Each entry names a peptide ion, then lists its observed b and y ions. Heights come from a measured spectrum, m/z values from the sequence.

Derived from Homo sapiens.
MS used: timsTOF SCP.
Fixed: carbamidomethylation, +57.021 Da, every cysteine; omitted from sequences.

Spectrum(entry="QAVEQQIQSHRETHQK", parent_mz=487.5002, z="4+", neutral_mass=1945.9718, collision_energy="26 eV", peaks=[(257.143,9,"y(4)++"),(275.171,8,"y(2)"),(299.171,10,"b(3)"),(399.714,14,"y(6)++"),(412.230,8,"y(3)"),(428.214,11,"b(4)"),(468.244,18,"y(7)++"),(511.760,49,"y(8)++"),(513.278,10,"y(4)"),(556.273,17,"b(5)"),(575.286,9,"b(10)++"),(575.789,100,"y(9)++"),(632.331,54,"y(10)++"),(642.321,7,"y(5)"),(684.331,17,"b(6)"),(696.361,13,"y(11)++"),(760.390,12,"y(12)++"),(798.422,8,"y(6)"),(824.911,14,"y(13)++"),(874.445,7,"y(14)++"),(935.481,7,"y(7)"),(1022.513,6,"y(8)")])

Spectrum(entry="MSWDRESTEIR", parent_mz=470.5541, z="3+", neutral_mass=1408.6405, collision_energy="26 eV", peaks=[(288.203,29,"y(2)"),(417.246,19,"y(3)"),(445.738,4,"y(7)++"),(503.252,48,"y(8)++"),(518.293,13,"y(4)"),(596.291,46,"y(9)++"),(605.325,25,"y(5)"),(639.807,100,"y(10)++"),(734.368,15,"y(6)"),(993.409,4,"b(8)")])

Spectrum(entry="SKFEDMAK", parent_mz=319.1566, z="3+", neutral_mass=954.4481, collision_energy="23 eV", peaks=[(216.134,14,"b(2)"),(218.150,44,"y(2)"),(349.190,62,"y(3)"),(363.203,48,"b(3)"),(464.217,32,"y(4)"),(593.260,100,"y(5)"),(740.328,34,"y(6)")])

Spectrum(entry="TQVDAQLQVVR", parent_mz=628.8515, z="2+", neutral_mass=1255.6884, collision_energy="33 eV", peaks=[(230.114,50,"b(2)"),(274.187,100,"y(2)"),(329.182,55,"b(3)"),(373.256,52,"y(3)"),(444.209,55,"b(4)"),(501.314,44,"y(4)"),(515.246,44,"b(5)"),(614.398,69,"y(5)"),(643.305,6,"b(6)"),(742.457,5,"y(6)"),(813.494,59,"y(7)"),(928.521,91,"y(8)"),(1027.589,56,"y(9)"),(1082.584,11,"b(10)"),(1155.648,12,"y(10)")])

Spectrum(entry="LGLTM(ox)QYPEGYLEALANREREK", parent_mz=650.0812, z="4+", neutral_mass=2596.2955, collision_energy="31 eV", peaks=[(284.197,85,"b(3)"),(508.286,94,"y(8)++"),(532.280,39,"b(5)"),(660.339,37,"b(6)"),(746.399,65,"y(12)++"),(774.910,100,"y(13)++"),(823.402,73,"b(7)"),(887.958,85,"y(15)++"),(1106.519,35,"b(10)")])

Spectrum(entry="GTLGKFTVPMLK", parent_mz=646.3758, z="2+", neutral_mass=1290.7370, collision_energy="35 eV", peaks=[(488.290,100,"y(4)"),(587.359,46,"y(5)"),(835.475,41,"y(7)"),(901.514,62,"b(9)"),(1020.591,16,"y(9)")])

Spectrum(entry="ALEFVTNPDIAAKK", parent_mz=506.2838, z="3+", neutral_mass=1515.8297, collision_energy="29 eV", peaks=[(275.208,37,"y(2)"),(314.171,51,"b(3)"),(417.282,46,"y(4)"),(428.748,13,"y(8)++"),(461.239,57,"b(4)"),(479.272,85,"y(9)++"),(528.806,57,"y(10)++"),(530.366,42,"y(5)"),(602.340,40,"y(11)++"),(645.393,44,"y(6)"),(666.862,10,"y(12)++"),(742.446,100,"y(7)"),(856.489,28,"y(8)"),(957.536,35,"y(9)"),(1056.605,37,"y(10)"),(1242.636,34,"b(12)")])

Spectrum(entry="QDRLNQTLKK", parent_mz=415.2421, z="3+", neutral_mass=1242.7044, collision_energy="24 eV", peaks=[(275.208,45,"y(2)"),(388.292,33,"y(3)"),(489.340,62,"y(4)"),(558.330,100,"y(9)++"),(617.398,38,"y(5)"),(627.321,28,"b(5)"),(731.441,33,"y(6)"),(969.511,33,"b(8)")])

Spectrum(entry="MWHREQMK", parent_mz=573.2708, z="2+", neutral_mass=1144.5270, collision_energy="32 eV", peaks=[(278.153,100,"y(2)"),(455.186,60,"b(3)"),(611.287,49,"b(4)"),(691.356,26,"y(5)"),(740.330,75,"b(5)"),(828.414,35,"y(6)"),(868.388,55,"b(6)"),(999.429,60,"b(7)")])

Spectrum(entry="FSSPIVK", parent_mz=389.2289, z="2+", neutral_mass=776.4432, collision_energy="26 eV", peaks=[(246.181,89,"y(2)"),(359.265,41,"y(3)"),(419.193,30,"b(4)"),(456.318,55,"y(4)"),(543.350,48,"y(5)"),(630.382,100,"y(6)")])

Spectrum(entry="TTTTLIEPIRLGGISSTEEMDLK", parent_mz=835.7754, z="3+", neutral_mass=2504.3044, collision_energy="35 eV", peaks=[(304.150,95,"b(3)"),(375.224,50,"y(3)"),(405.198,100,"b(4)"),(518.282,69,"b(5)"),(631.366,100,"b(6)"),(733.932,86,"b(14)++"),(760.409,53,"b(7)"),(764.349,46,"y(6)"),(768.390,60,"y(14)++"),(857.461,70,"b(8)"),(873.459,77,"y(16)++"),(937.980,48,"y(17)++"),(970.546,7,"b(9)"),(994.522,90,"y(18)++")])

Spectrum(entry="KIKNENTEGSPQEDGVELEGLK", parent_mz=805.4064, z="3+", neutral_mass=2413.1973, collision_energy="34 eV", peaks=[(317.218,23,"y(3)"),(446.261,14,"y(4)"),(479.254,38,"b(8)++"),(507.764,31,"b(9)++"),(544.777,27,"y(10)++"),(551.280,37,"b(10)++"),(559.345,42,"y(5)"),(613.367,28,"b(5)"),(657.333,100,"y(12)++"),(663.836,28,"b(12)++"),(688.388,10,"y(6)"),(700.849,24,"y(13)++"),(727.410,28,"b(6)"),(728.357,42,"b(13)++"),(729.360,22,"y(14)++"),(785.871,27,"b(14)++"),(787.456,20,"y(7)"),(793.881,24,"y(15)++"),(814.382,32,"b(15)++"),(828.457,3,"b(7)"),(844.477,16,"y(8)"),(863.916,25,"b(16)++"),(928.437,26,"b(17)++"),(957.500,9,"b(8)"),(959.504,21,"y(9)"),(1014.521,19,"b(9)"),(1088.547,30,"y(10)"),(1101.553,20,"b(10)"),(1216.606,17,"y(11)"),(1313.658,21,"y(12)"),(1457.712,27,"y(14)")])

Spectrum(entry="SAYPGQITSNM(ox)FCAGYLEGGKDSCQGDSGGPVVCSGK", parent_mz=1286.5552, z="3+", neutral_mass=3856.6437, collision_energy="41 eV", peaks=[(451.197,88,"y(4)"),(550.265,70,"y(5)"),(604.273,40,"b(6)"),(860.429,52,"y(9)"),(897.891,93,"y(18)++"),(990.923,100,"y(20)++"),(1571.154,30,"y(30)++")])

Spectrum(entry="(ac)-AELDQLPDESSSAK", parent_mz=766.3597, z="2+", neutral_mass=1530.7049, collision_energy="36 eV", peaks=[(356.182,20,"b(3)"),(392.214,100,"y(4)"),(471.209,25,"b(4)"),(599.267,43,"b(5)"),(712.351,53,"b(6)"),(820.368,65,"y(8)"),(933.452,41,"y(9)")])